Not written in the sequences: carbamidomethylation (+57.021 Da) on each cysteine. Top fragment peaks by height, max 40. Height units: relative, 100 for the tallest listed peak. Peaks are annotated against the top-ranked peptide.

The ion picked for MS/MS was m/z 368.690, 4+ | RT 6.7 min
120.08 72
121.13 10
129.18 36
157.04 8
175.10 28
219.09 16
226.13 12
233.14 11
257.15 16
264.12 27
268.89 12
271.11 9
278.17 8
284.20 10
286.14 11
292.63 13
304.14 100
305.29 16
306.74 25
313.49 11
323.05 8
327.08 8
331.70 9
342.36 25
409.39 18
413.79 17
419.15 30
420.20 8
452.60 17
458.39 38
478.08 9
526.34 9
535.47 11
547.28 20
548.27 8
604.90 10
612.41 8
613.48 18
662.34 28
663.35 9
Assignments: 304.14: y(2); 120.08: imm(F); 458.39: y(11) 3+; 419.15: y(3); 662.34: y(5); 175.10: y(1); 547.28: y(4); 613.48: y(10) 2+; 219.09: a(2); 286.14: y(2)-H2O; 663.35: y(5) iso1; 331.70: y(5) 2+; 548.27: y(4) iso1; 420.20: y(3) iso1; 157.04: y(1)-H2O
Leading candidate: VFNRHGVDKDER
Confidence: secure, 99%
Other possibilities: -
Modifications: none; Molecular formula: C62H98N22O20; Calculated mass: 1470.7328 Da; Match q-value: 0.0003; Stretches of unproven order: N3-V7

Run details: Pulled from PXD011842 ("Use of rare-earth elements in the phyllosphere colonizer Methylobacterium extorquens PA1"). Sample: Methylorubrum extorquens PA1. Conditions of this sample: strain: PA1; material: bacterial cells. The digesting enzyme was trypsin. MS2 spectra: HCD, acquired on Orbitrap Fusion. Fragment tolerance: 0.5 m/z.